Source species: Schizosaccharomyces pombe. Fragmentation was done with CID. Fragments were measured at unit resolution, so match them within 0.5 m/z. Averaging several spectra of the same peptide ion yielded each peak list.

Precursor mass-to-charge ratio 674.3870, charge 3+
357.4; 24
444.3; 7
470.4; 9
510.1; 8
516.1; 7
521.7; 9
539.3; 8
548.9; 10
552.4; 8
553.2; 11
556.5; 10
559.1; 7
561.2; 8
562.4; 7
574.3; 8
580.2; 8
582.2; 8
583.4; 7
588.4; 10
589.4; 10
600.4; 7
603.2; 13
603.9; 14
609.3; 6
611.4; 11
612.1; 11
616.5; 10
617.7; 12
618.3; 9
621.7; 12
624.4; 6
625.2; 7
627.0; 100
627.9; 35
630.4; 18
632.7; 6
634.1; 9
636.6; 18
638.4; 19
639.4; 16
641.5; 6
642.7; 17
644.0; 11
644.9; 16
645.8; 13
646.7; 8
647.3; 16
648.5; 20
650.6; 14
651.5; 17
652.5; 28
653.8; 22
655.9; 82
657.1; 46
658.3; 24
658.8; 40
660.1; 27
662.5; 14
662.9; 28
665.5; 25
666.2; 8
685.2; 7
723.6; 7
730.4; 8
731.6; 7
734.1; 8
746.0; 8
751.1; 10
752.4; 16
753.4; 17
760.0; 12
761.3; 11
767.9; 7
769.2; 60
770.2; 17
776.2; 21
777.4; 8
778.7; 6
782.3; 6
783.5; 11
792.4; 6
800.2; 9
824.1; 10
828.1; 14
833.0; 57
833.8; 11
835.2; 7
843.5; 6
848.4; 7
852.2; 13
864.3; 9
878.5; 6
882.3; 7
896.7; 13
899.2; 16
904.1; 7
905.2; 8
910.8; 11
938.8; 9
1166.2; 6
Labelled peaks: 521.7 = y9(2+), 611.4 = b11(2+), 627.0 = y11(2+), 655.9 = b6, 657.1 = b6 iso1, 769.2 = b7, 770.2 = b7 iso1, 776.2 = b14(2+), 782.3 = y7-18, 800.2 = y7, 833.0 = b15(2+)
Sequence: VLISENIPLNQGC(cam)LLPIK, 99%
PTMs: carbamidomethylation on C13; Intensity explained: 28%; From protein: Uncharacterized protein C11D3.15 (SPAC11D3.15, Q10094); Taxon: Schizosaccharomyces pombe